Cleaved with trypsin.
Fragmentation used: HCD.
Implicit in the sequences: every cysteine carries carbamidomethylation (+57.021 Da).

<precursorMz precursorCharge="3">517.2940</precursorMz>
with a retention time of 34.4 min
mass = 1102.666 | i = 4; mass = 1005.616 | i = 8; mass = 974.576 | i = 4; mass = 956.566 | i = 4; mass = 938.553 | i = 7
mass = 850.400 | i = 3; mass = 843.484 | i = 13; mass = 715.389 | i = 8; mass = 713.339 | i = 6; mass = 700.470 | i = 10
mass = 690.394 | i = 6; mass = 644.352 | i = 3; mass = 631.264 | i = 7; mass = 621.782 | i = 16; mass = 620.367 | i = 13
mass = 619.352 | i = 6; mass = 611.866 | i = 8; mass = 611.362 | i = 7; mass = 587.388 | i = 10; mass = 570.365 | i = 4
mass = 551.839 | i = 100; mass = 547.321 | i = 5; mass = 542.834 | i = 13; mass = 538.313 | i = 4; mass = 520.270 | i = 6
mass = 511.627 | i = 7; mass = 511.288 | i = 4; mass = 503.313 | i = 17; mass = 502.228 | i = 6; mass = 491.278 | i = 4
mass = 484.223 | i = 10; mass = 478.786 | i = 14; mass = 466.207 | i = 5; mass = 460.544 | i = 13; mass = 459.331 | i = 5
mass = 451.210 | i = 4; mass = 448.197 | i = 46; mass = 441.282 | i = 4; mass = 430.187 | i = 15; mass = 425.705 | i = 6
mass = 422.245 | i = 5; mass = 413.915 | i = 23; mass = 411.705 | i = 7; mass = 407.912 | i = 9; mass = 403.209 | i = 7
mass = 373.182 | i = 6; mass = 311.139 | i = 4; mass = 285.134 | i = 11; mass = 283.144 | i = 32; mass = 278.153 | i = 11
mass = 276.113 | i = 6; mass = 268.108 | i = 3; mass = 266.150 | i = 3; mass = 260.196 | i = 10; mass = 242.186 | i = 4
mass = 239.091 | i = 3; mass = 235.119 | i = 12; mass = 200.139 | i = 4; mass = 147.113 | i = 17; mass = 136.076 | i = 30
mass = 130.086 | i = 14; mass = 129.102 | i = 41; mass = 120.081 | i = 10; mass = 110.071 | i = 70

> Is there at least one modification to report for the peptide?
No modification to report.

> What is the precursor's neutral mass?
The value is 1548.860 Da, the product of (m/z − 1.00728) and 3.

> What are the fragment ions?
y1 at 147.11, y2 at 260.20, y4 at 459.33, y5 at 587.39, y6 at 700.47, y9 at 1005.62, y9++ at 503.31, y10 at 1102.67, y10++ at 551.84, y11++ at 620.37, y11+++ at 413.92, b2 at 311.14, b3 at 448.20, b6 at 713.34, b7 at 850.40, b7++ at 425.71, y1-H2O at 129.10, y1-NH3 at 130.09, y2-H2O at 242.19, y5-NH3 at 570.37, b3-H2O at 430.19, a2 at 283.14, parent-H2O+++ at 511.29, internal-AK at 200.14, internal-HP at 235.12, internal-PPA at 266.15, internal-FH at 285.13, internal-HPPA at 403.21, internal-LQAK at 441.28, internal-PPAHLQ at 644.35, immonium H at 110.07, immonium F at 120.08, immonium Y at 136.08, parent-H2O+++ isotope at 511.63

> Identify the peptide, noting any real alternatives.
YFHPPAHLQAKIK
Confidence: 0.99
Other candidates: none found